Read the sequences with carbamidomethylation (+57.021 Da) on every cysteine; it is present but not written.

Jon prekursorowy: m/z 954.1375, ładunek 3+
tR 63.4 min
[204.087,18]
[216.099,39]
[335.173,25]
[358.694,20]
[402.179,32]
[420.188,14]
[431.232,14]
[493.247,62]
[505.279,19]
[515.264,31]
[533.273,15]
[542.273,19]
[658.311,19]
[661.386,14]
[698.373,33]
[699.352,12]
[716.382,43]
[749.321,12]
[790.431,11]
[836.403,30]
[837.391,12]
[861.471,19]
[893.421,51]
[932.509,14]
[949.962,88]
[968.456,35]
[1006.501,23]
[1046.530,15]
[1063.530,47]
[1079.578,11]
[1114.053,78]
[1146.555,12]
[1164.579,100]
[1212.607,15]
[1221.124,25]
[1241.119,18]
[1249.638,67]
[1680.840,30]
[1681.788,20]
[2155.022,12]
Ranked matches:
* TGGFGLTTNIINGGLECGIPGDGRVNDR | 0.90
Molecular formula: C119H194N38O42S
Monoisotopic mass: 2859.3934 Da
Observed mass: 2859.391 Da
Peak annotations: 216.099: b3+, 358.694: y6++, 402.179: b5-H2O+, 420.188: b5+, 493.247: y9++, 505.279: a6+, 515.264: b6-H2O+, 533.273: b6+, 658.311: y12++, 698.373: y6-H2O+, 699.352: y6-NH3+, 716.382: y6+, 836.403: y16++, 893.421: y17++, 949.962: y18++, 968.456: y9-NH3+, 1006.501: y19++, 1063.530: y20++, 1114.053: y21++, 1164.579: y22++, 1212.607: y23-NH3++, 1221.124: y23++, 1241.119: y24-NH3++, 1249.638: y24++

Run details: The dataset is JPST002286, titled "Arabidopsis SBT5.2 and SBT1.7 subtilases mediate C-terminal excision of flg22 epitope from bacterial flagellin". Sample details: organism: Arabidopsis thaliana; strain: Columbia; material: submerged culture medium; genotype: wild type; medium: B5 liquid medium with 1% sucrose; extract: Lys-C/trypsin digest. Proteolysis: trypsin. Instrument: Q Exactive (fragmentation by HCD).